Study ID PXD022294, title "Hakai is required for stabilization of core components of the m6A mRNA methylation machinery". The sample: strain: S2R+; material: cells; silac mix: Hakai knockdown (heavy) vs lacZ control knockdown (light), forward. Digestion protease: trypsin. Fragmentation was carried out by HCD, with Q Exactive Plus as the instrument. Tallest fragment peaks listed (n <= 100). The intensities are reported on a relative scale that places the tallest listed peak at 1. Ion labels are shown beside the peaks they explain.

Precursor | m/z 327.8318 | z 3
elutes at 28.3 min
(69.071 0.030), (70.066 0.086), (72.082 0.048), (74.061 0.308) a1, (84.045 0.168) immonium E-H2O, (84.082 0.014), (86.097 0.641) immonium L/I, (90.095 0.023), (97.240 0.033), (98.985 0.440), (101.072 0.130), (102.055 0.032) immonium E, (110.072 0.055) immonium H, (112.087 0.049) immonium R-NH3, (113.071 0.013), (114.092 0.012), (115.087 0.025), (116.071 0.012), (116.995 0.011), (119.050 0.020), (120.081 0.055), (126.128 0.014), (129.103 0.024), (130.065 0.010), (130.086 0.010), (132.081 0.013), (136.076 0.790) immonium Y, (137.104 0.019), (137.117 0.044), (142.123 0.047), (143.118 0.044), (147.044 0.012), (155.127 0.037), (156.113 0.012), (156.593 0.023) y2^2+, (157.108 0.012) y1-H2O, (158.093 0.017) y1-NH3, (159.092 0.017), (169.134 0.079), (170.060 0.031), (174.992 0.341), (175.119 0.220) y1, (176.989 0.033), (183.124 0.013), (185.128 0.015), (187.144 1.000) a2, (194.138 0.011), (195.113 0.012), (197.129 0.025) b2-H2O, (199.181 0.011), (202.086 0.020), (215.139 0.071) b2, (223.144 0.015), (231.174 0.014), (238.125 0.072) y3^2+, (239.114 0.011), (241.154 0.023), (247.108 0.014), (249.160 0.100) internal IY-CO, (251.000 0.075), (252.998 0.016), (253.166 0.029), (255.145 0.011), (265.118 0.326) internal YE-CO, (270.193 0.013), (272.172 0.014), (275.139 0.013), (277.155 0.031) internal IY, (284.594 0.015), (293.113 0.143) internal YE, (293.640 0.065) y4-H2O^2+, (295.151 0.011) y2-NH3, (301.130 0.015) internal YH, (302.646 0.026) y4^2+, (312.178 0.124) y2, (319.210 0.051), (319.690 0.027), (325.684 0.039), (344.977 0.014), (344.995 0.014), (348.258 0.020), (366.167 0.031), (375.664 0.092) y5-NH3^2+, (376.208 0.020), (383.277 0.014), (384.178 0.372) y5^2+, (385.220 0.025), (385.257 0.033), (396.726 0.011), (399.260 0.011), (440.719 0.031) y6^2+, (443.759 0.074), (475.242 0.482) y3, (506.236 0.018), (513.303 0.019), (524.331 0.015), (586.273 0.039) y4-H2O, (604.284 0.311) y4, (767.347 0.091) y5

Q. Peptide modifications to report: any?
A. Negative.

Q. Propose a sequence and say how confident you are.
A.
* TIYEYHR	99%

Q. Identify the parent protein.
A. Lethal (1) G0289, isoform D (l(1)G0289, A0ACD4DAV1), residues 394 to 400.

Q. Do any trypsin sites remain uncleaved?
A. No, none.